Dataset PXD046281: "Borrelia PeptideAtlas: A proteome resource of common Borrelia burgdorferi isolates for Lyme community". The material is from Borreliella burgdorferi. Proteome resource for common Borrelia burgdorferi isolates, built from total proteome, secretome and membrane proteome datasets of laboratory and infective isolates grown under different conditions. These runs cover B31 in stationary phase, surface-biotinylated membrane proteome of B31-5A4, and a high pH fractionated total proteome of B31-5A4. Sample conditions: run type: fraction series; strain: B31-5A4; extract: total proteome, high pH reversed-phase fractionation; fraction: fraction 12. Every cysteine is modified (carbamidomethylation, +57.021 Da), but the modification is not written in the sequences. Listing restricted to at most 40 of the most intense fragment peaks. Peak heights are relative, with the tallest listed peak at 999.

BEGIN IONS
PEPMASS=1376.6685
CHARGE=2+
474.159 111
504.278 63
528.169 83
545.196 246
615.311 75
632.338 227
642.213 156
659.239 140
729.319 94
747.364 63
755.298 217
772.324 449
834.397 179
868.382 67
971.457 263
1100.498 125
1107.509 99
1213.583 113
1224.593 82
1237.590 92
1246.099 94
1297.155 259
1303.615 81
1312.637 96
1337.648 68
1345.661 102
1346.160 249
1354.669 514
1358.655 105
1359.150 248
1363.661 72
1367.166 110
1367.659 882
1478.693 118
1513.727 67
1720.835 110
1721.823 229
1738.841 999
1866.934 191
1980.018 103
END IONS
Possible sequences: no confident match